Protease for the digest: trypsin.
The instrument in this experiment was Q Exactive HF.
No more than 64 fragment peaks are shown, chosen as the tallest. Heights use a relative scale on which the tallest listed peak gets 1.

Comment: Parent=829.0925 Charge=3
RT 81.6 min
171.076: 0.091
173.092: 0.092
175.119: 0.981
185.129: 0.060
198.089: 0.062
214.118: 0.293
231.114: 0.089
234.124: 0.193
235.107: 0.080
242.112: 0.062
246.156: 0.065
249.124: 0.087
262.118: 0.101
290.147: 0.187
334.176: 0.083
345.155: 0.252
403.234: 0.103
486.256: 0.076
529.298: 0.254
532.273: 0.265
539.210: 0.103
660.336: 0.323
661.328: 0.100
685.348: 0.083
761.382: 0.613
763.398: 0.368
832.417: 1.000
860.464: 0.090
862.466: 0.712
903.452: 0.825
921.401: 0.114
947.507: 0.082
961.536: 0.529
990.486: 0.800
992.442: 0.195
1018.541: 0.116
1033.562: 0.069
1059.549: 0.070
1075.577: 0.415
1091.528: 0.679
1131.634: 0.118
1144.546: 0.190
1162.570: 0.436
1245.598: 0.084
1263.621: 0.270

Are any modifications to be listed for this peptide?
None.

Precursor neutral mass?
A neutral mass of 2484.256 Da follows from (m/z − 1.00728) × 3.

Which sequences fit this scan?
#1 KTEGIYAVVNFTATSAATQELDR: 0.99

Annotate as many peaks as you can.
173.092,internal TA
175.119,y1
214.118,internal VN
231.114,internal FT-H2O
234.124,internal NF-CO
235.107,internal YA
249.124,internal FT
262.118,internal NF
290.147,y2
334.176,internal GIY
403.234,y3
529.298,b5
532.273,y4
660.336,y5
761.382,y6
763.398,b7
832.417,y7
862.466,b8
903.452,y8
961.536,b9
990.486,y9
1075.577,b10
1091.528,y10
1162.570,y11
1245.598,y12-H2O
1263.621,y12

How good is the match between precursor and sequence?
The deviation from the calculated m/z of 829.0905 is +2.4 ppm.

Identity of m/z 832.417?
m/z 832.417 represents y7, namely the last 7 residues (ATQELDR), charge 1+.

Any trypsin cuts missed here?
1; cleavage was missed after K1.

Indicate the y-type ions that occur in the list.
y1, y2, y3, y4, y5, y6, y7, y8, y9, y10, y11 and y12.